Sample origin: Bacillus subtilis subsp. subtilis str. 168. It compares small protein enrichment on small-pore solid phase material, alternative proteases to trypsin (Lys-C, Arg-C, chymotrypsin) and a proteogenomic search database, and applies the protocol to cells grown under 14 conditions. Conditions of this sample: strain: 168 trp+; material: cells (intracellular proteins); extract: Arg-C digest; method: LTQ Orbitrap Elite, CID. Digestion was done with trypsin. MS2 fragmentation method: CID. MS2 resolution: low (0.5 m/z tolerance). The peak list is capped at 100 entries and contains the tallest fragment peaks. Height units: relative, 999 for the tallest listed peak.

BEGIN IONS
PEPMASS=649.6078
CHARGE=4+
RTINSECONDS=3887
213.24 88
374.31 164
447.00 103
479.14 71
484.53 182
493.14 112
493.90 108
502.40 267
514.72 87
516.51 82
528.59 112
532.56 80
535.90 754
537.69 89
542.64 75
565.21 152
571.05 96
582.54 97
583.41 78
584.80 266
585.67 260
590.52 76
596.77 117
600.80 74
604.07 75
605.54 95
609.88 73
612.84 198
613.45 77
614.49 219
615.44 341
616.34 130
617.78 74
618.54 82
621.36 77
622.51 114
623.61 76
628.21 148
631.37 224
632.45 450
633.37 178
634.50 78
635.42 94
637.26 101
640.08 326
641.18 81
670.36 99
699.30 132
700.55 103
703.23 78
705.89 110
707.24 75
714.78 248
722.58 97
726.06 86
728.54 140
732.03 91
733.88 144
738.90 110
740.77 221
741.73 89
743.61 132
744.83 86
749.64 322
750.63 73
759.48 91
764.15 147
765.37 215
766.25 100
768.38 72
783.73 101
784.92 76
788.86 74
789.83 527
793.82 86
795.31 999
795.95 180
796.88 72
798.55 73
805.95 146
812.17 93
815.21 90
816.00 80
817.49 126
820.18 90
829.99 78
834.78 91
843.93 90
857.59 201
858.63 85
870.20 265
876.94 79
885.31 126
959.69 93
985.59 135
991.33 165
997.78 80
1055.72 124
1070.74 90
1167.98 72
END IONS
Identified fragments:
374.31 → y3
502.40 → y4
615.44 → y5
743.61 → y6
857.59 → y7
985.59 → y8
714.78 → y12^2+
795.31 → y21^3+
213.24 → b2
670.36 → b6
798.55 → b8
1055.72 → b10
528.59 → b10^2+
584.80 → b11^2+
749.64 → b14^2+
805.95 → b15^2+
870.20 → b16^2+
991.33 → b18^2+
632.45 → b12-H2O^2+
616.34 → y5 iso1
858.63 → y7 iso1
Plausible peptides:
1) LVLSKEGAEQIISEIQNQLQNLK	99%
Modified residues: none
Formula: C113H195N31O38
Calculated monoisotopic mass: 2594.4279 Da
Precursor error: -9.9 ppm
Matched intensity: 33%
Precursor neutral mass: 2594.402 Da
Residues the ladder does not order: L1-V2, L3-E6, G7-A8, E9-Q10, I12-E14, N21-K23